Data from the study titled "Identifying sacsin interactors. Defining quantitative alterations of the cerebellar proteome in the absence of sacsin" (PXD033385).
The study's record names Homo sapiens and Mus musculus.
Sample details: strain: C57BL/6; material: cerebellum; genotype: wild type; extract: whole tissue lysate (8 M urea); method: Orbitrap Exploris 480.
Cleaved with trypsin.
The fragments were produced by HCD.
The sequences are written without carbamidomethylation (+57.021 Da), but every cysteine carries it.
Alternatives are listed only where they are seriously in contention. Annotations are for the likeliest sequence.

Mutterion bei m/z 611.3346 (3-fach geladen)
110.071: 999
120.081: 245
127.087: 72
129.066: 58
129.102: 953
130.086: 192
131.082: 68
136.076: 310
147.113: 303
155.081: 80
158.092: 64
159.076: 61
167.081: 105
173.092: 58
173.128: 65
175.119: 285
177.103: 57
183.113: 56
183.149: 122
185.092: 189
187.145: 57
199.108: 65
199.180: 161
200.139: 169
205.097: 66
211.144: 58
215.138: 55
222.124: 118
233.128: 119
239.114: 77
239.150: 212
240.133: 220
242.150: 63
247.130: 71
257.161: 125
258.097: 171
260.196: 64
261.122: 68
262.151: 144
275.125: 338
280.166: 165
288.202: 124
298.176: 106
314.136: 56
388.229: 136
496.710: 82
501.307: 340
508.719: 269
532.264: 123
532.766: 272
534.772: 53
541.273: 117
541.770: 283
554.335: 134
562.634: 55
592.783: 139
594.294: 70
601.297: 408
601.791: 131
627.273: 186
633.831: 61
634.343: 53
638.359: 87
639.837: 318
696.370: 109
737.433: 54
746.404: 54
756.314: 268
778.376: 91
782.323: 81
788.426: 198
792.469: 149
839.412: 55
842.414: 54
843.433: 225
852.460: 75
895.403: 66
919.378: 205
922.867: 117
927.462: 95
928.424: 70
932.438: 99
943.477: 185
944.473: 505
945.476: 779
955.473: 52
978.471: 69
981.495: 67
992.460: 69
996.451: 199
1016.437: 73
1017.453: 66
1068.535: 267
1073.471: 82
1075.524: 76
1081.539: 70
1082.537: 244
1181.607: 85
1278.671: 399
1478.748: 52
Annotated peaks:
| m/z | ion |
|---|---|
| 147.113 | y1 +K |
| 501.307 | y5 |
| 638.359 | y6 +H |
| 737.433 | y7 +V |
| 852.460 | y8 +D |
| 981.495 | y9 +E |
| 1068.535 | y10 +S |
| 534.772 | y10++ |
| 1181.607 | y11 +L |
| 1278.671 | y12 +P |
| 639.837 | y12++ |
| 696.370 | y13++ +L |
| 788.426 | y15++ +PS |
| 257.161 | b2 +KQ |
| 554.335 | b5 +PSL |
| 843.433 | b16++ |
| 129.102 | y1-H2O |
| 130.086 | y1-NH3 |
| 200.139 | y2-H2O |
| 242.150 | y5-H2O++ |
| 239.150 | b2-H2O |
| 240.133 | b2-NH3 |
| 120.081 | b2-H2O++ |
| 280.166 | int PSL-H2O |
| 298.176 | int PSL |
| 110.071 | immonium H |
Match: KQPSLPLSEDVHPSVAK
ID confidence: secure
Modifications: none | Molecular formula: C81H134N22O26 | Calculated monoisotopic mass: 1830.9840 Da | Error: -1.1 ppm | Explained intensity: 39% | Bond coverage: 11 of 16 | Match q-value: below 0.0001 | Protein match: BAG family molecular chaperone regulator 5 (Bag5, Q8CI32) | Protein positions: 169-185 | Observed mass: 1830.982 Da | Order not fixed by the main ion series: K1-Q2, P3-S4, P13-A16